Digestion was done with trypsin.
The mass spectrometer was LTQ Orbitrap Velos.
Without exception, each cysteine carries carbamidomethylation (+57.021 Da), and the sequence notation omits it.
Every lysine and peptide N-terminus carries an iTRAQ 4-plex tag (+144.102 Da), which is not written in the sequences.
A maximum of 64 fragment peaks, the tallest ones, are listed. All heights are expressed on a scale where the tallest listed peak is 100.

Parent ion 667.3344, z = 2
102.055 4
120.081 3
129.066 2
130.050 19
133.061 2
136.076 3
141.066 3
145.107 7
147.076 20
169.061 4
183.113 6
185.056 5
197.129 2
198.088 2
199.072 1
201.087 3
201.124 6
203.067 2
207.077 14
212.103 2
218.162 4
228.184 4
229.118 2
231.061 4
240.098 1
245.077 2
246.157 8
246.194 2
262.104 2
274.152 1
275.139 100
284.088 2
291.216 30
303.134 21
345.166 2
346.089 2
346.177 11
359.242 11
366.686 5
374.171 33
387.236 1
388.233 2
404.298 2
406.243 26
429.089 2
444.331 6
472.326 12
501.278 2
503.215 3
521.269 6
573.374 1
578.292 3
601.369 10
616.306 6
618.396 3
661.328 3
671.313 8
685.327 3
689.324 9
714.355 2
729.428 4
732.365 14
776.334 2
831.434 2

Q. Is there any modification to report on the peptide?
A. No modification to report.

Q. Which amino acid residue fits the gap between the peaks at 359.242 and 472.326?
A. The step is 113.084; leucine or isoleucine (L/I) has residue mass 113.084 and matches it.

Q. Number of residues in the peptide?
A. It contains 10 residues.

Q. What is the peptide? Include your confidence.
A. TLLEQLDDDQ (confidence 0.99)

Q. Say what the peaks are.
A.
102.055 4 imm(E)
120.081 3 ?
129.066 2 y1-18
130.050 19 y1-17
133.061 2 ?
136.076 3 ?
141.066 3 ?
145.107 7 ?
147.076 20 y1
169.061 4 ?
183.113 6 ?
185.056 5 ?
197.129 2 ?
198.088 2 ?
199.072 1 ?
201.087 3 ?
201.124 6 ?
203.067 2 ?
207.077 14 ?
212.103 2 ?
218.162 4 a1
228.184 4 ?
229.118 2 ?
231.061 4 ?
240.098 1 ?
245.077 2 y2-17
246.157 8 b1
246.194 2 ?
262.104 2 y2
274.152 1 ?
275.139 100 ?
284.088 2 ?
291.216 30 ?
303.134 21 ?
345.166 2 ?
346.089 2 internal DDD
346.177 11 ?
359.242 11 b2
366.686 5 ?
374.171 33 ?
387.236 1 ?
388.233 2 ?
404.298 2 ?
406.243 26 ?
429.089 2 ?
444.331 6 a3
472.326 12 b3
501.278 2 ?
503.215 3 ?
521.269 6 ?
573.374 1 a4
578.292 3 ?
601.369 10 b4
616.306 6 ?
618.396 3 ?
661.328 3 ?
671.313 8 ?
685.327 3 ?
689.324 9 ?
714.355 2 ?
729.428 4 b5
732.365 14 ?
776.334 2 ?
831.434 2 ?

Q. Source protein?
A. Pre-mRNA-processing factor 40 homolog A (PRPF40A, O75400), residues 948 to 957.

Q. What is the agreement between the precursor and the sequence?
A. Calculated m/z: 667.3338; error: +0.9 ppm.

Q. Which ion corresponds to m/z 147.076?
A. The peak at m/z 147.076 comes from y1, that is, the last residue (Q), charge 1+.